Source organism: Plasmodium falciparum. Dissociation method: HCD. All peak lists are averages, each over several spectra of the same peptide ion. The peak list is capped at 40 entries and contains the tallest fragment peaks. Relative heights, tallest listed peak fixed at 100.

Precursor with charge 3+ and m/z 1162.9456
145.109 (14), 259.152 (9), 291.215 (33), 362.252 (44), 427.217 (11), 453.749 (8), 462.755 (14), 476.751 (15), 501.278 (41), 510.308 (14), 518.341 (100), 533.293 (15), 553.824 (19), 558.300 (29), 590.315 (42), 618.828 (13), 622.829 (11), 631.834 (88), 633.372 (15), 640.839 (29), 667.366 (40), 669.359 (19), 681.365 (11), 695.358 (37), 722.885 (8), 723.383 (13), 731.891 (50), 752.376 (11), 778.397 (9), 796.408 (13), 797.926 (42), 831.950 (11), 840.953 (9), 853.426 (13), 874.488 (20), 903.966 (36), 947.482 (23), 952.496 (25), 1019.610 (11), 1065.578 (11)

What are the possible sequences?
[iTRAQ4plex]-NLEGHTGVLNTVTISPDGSLC[Carbamidomethyl]ASGGK[iTRAQ4plex]DGVAK[iTRAQ4plex]
Probability: 99%

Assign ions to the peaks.
518.341 (y4), 631.834 (b11-H2O²⁺), 731.891 (b13-H2O²⁺), 362.252 (y2), 590.315 (b10²⁺), 797.926 (y14²⁺), 501.278 (b3), 667.366 (a5), 695.358 (b5), 903.966 (y16²⁺), 291.215 (y1), 558.300 (b4), 640.839 (b11²⁺), 952.496 (b8), 947.482 (y17²⁺), 553.824 (y9²⁺), 669.359 (y11²⁺), 476.751 (b8²⁺), 633.372 (y5), 533.293 (b9²⁺), 145.109 (whole tag), 510.308 (y8²⁺), 853.426 (b7), 796.408 (b6), 427.217 (b7²⁺), 1065.578 (b9), 831.950 (b15-H2O²⁺), 1019.610 (y8), 681.365 (b12-H2O²⁺), 840.953 (b15²⁺), 259.152 (b1), 778.397 (b6-H2O)